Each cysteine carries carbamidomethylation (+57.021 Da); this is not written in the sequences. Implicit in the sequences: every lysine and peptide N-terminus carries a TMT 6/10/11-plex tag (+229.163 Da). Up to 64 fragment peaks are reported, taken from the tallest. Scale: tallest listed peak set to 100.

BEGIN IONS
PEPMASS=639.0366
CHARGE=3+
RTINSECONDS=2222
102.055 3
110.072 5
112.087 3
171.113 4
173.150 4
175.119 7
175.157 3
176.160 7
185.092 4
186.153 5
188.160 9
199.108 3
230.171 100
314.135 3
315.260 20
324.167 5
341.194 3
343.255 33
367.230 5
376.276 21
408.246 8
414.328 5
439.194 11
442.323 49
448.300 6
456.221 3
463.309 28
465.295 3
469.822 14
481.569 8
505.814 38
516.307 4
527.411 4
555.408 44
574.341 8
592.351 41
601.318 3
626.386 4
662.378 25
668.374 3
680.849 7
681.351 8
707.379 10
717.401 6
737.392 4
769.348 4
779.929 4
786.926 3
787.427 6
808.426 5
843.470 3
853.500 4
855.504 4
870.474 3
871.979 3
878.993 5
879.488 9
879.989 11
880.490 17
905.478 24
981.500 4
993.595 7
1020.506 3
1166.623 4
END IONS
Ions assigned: 102.055 E immonium; 112.087 R-NH3 immonium; 171.113 PT-CO internal; 185.092 PS internal; 199.108 PT internal; 230.171 tag ion; 314.135 DPT internal; 315.260 a1; 341.194 PSR internal; 343.255 b1; 376.276 y1; 414.328 a2; 442.323 b2; 448.300 b6²⁺; 456.221 PSRD internal; 463.309 y2; 505.814 b7²⁺; 527.411 a3; 555.408 b3; 574.341 y3-H2O; 592.351 y3; 662.378 b10²⁺; 680.849 y10²⁺; 681.351 y10²⁺+i; 707.379 y4; 737.392 y11²⁺; 786.926 y12²⁺; 787.427 y12²⁺+i; 808.426 y5; 905.478 y6; 993.595 b7-NH3; 1020.506 y7
Likeliest peptide: LVIPSRDPTDESK
Probability correct: 0.99
PTMs: only the fixed ones | Elemental formula: C78[13C]8H145N19[15N]2O27 | Calculated mass: 1914.0828 Da | Mass error: +2.7 ppm | From protein: Tensin-1 (Tns1, E9Q0S6) | Order not shown by the fragments: P4-R6

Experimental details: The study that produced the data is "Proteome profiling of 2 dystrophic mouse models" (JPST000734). Taxonomy: Mus musculus. Proteins were proteolysed with trypsin. Peptides were fragmented with HCD and the spectra were recorded on Q Exactive.